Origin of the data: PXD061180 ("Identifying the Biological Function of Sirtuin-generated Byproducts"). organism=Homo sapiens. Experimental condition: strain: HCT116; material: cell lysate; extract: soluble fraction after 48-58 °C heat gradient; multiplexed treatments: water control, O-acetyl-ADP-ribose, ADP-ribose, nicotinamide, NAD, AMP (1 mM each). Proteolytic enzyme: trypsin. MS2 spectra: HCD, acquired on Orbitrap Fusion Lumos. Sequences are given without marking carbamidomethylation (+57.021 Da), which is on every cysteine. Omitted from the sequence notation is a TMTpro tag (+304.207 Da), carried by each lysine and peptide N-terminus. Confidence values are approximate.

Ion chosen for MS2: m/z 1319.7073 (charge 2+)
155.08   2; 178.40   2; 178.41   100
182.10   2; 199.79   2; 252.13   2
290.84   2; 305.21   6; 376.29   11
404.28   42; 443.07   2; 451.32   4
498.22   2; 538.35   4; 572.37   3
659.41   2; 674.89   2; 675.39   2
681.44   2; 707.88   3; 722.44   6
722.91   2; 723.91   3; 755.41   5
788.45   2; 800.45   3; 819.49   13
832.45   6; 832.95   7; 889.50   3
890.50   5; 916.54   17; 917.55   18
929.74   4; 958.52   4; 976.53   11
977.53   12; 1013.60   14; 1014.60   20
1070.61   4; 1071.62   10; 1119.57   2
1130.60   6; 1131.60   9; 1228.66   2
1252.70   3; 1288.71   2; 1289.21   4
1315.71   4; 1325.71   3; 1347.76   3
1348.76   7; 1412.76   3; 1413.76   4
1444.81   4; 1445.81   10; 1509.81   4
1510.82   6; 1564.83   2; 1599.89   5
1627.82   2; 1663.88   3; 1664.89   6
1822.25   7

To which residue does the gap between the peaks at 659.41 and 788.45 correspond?
Delta = 129.04; match: glutamate (E) (residue mass 129.04).

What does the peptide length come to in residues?
Its length is 21 residues.

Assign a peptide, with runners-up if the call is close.
1. VPASETSPGPPPM(ox)GPPPPSSK: 99%

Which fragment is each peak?
y1 at 451.32 | y2 at 538.35 | y4 at 722.44 | y5 at 819.49 | y6 at 916.54 | y7 at 1013.60 | y8 at 1070.61 | b1 at 404.28 | b3 at 572.37 | b4 at 659.41 | b5 at 788.45 | b6 at 889.50 | b7 at 976.53 | b9 at 1130.60 | y11-64 at 1347.76 | y12-64 at 1444.81 | b7-18 at 958.52 | a1 at 376.29 | PGP internal at 252.13 | tag ion at 305.21 | y6 isotope at 917.55 | b7 isotope at 977.53

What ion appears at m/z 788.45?
mz=788.45; ion=b5; description=the first 5 residues (VPASE), charge 1+

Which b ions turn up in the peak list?
b1, b3, b4, b5, b6, b7 and b9.

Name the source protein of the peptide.
Steroid receptor RNA activator 1 (SRA1, Q9HD15), residues 51 to 71.